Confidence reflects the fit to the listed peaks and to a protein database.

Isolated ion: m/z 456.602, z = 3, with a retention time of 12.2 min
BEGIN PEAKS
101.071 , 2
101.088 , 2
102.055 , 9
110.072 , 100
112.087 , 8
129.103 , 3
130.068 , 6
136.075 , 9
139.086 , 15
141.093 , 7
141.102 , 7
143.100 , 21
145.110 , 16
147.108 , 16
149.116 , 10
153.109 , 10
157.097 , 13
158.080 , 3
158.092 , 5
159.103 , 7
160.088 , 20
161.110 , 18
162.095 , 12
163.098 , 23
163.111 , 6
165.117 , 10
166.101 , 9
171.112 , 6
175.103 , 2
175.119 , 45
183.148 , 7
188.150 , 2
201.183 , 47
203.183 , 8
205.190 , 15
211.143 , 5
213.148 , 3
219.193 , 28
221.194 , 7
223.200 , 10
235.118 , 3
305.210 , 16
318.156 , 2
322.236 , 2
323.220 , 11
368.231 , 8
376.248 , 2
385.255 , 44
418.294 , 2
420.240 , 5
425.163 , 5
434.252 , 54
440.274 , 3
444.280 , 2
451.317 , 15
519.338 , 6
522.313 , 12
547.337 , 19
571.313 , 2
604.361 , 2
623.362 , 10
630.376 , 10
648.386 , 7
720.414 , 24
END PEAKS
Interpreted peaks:
y1 +R 175.119
y3 +PI 385.255
y4 +H 522.313
y5 +T 623.362
y6 +P 720.414
b1 +[iTRAQ8plex]-E 434.252
b2 +L 547.337
b3 +T 648.386
y1-NH3 158.092
y3-NH3 368.231
b3-H2O 630.376
a2 519.338
internal-PI-CO 183.148
internal-PI 211.143
internal-HP 235.118
Imm-E 102.055
Imm-H 110.072
Imm-R-NH3 112.087
intact tag 305.210
Putative IDs:
1) [iTRAQ8plex]-ELTPTHPIR [near certain, 99%]
Chemical formula: C54[13C]7H102N17[15N]O17
Backbone bonds with an ion: 7 of 8
Precursor neutral mass: 1366.784 Da
Residues whose order the peaks leave open: P7-I8

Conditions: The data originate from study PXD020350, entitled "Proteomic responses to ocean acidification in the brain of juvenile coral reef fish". In terms of species, the sample is from Acanthochromis polyacanthus. Sample details: material: whole brain; time: juvenile, 5 weeks old; extract: protein, tryptic peptides, SCX fractionated; mixed channels: control and elevated CO2 (short-term, long-term, inter-generational) for sensitive and tolerant parental phenotypes. The enzyme used for digestion was trypsin. Acquired on Q Exactive HF.